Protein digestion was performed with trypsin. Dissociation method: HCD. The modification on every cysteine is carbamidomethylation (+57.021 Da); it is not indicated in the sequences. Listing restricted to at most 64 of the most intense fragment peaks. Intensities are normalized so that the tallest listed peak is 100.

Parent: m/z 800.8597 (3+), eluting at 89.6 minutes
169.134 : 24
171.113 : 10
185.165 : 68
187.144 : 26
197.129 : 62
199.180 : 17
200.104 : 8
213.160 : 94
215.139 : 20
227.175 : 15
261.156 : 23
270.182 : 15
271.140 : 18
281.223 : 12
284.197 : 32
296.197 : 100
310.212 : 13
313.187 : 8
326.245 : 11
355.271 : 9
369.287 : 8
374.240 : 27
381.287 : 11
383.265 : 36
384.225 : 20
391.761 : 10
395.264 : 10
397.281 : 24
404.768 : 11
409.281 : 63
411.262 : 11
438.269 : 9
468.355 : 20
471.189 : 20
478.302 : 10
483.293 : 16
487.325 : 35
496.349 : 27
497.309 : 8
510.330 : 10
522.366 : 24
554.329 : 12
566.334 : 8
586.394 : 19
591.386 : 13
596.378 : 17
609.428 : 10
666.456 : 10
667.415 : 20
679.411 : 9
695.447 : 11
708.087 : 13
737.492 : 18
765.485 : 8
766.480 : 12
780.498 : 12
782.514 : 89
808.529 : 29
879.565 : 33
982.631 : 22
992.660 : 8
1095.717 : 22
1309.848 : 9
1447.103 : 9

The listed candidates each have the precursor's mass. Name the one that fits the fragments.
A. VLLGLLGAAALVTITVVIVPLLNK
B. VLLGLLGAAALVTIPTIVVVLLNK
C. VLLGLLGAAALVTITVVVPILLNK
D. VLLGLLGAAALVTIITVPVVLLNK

D fits best. The matched b and y ions number 15 for A, 16 for B, 15 for C and 19 for D.

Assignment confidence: 99%
Ions assigned:
- y2, 261.156
- y3, 374.240
- y4, 487.325
- y5, 586.394
- y7, 782.514
- y7^2+, 391.761
- y9, 982.631
- y10, 1095.717
- y12, 1309.848
- b2, 213.160
- b3, 326.245
- b4, 383.265
- b5, 496.349
- b6, 609.428
- b7, 666.456
- b8, 737.492
- b9, 808.529
- b10, 879.565
- b11, 992.660
- y7-NH3, 765.485
- a2, 185.165
- a4, 355.271
- a5, 468.355
- internal-VP-CO, 169.134
- internal-LG, 171.113
- internal-TI-CO, 187.144
- internal-VP, 197.129
- internal-LL-CO, 199.180
- internal-GAA, 200.104
- internal-TI, 215.139
- internal-LL, 227.175
- internal-GAAA, 271.140
- internal-LLG, 284.197
- internal-VPV, 296.197
- internal-LGAA, 313.187
- internal-VPVV, 395.264
- internal-LLGL, 397.281
- internal-PVVL, 409.281
- internal-ITVP, 411.262
- internal-PVVLL, 522.366